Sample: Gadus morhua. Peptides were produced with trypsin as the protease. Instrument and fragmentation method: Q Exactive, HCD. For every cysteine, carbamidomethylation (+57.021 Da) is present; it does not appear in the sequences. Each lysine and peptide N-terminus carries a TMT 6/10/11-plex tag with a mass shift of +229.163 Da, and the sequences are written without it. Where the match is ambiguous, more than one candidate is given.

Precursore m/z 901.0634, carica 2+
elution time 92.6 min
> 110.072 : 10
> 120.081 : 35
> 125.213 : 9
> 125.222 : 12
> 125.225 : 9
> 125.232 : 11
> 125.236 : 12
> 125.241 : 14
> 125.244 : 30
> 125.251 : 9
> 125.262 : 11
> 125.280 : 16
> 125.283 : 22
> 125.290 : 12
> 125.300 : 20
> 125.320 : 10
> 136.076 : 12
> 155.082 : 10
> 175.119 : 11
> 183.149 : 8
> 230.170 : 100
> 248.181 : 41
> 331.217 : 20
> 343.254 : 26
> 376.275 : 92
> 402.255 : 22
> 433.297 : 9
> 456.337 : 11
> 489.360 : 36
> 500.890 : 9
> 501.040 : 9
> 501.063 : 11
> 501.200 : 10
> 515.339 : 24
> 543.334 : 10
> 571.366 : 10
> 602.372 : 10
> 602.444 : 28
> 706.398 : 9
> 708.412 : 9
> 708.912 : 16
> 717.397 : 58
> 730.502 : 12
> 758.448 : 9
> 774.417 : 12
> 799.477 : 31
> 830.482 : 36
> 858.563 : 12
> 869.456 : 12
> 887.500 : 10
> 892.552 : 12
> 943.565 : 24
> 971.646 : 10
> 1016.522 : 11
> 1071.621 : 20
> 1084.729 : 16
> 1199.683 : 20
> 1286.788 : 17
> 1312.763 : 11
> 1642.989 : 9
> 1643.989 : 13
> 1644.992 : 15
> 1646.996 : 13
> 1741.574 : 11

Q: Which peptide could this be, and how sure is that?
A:
* TALSDLLQQLLK | near certain

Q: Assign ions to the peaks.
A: y1 376.28 | y2 489.36 | y3 602.44 | y4 730.50 | y5 858.56 | y6 971.65 | y7 1084.73 | y9 1286.79 | b1 331.22 | b2 402.26 | b3 515.34 | b4 602.37 | b5 717.40 | b6 830.48 | b7 943.57 | b8 1071.62 | b9 1199.68 | b10 1312.76 | precursor-NH3++ 892.55 | cleaved tag 230.17

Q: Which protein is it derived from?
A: RING-type domain-containing protein (lrsam1, A0A8C4Z6J1), residues 502 to 513.

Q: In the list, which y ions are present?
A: y1, y2, y3, y4, y5, y6, y7 and y9.

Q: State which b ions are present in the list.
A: b1, b2, b3, b4, b5, b6, b7, b8, b9 and b10.

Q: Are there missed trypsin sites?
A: No missed sites.